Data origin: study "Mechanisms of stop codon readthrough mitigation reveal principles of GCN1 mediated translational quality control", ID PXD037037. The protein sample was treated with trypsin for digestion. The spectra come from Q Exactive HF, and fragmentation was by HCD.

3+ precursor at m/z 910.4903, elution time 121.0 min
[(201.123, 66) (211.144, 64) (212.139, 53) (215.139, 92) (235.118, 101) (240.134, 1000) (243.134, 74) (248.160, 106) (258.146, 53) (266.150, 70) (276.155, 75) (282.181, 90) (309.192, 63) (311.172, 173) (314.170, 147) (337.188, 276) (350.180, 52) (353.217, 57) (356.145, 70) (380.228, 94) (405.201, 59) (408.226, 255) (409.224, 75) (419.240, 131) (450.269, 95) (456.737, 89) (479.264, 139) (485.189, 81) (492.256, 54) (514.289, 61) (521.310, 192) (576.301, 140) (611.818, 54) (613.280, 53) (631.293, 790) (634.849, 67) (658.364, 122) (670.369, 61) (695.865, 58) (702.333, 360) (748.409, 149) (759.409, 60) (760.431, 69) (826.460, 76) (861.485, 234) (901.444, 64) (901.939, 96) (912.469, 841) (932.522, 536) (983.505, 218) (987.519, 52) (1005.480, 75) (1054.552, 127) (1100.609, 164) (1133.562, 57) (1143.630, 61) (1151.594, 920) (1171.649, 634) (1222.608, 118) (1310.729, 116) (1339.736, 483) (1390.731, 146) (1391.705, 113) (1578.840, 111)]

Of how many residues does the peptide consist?
It has 28 residues.

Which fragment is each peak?
y2 276.155
y3 405.201
y5 631.293
y6 702.333
y8 912.469
y8++ 456.737
y9 983.505
y9++ 492.256
y10 1054.552
y11 1151.594
y11++ 576.301
y12++ 611.818
y14 1390.731
y14++ 695.865
b3 314.170
b5 514.289
b7 748.409
b8 861.485
b9 932.522
b11 1100.609
b12 1171.649
b13++ 634.849
b14 1339.736
b14++ 670.369
y2-H2O 258.146
y5-H2O 613.280
internal VT 201.123
internal PI 211.144
internal IE-CO 215.139
internal PH 235.118
internal APA 240.134
internal IE 243.134
internal PAP 266.150
internal LAP 282.181
internal APAA 311.172
internal PAAP 337.188
internal LAPA 353.217
internal PEE 356.145
internal PAAPA 408.226
internal PHLA 419.240
internal PAAPI 450.269
internal PAAPAA 479.264
internal PEEE 485.189
internal PAAPIA 521.310

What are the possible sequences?
#1 AIEVTPHLAPAAPAPAAPAAPIAPEEEK - very high